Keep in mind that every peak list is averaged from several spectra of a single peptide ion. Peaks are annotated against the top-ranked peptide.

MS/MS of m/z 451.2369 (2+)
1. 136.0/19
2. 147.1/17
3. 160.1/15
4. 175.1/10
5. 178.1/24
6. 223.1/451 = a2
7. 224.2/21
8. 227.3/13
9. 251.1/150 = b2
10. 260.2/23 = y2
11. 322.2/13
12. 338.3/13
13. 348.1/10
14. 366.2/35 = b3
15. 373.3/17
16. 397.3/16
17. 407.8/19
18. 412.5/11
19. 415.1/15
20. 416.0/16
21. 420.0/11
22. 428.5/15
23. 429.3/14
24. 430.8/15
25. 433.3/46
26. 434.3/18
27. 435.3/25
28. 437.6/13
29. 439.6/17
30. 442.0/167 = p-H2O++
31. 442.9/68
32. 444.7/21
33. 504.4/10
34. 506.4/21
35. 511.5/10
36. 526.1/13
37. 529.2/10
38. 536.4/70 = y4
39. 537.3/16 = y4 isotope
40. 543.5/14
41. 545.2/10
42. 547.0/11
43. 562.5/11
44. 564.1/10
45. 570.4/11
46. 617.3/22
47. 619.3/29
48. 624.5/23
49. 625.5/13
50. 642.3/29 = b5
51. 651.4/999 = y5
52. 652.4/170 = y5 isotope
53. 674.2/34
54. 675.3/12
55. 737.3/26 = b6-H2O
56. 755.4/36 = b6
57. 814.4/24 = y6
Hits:
1. SYDYLIK (prob. 0.99)
PTMs: none | Chemical formula: C43H64N8O13 | Calculated monoisotopic mass: 900.4593 Da | Share of listed intensity explained: 74% | Backbone bonds with an ion: 5 of 6 | Species: Schizosaccharomyces pombe | Order taken from the database: Y4-L5

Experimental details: Sample from Schizosaccharomyces pombe. Ion dissociation was performed by CID. Low-resolution MS/MS; allow 0.5 m/z on fragment masses.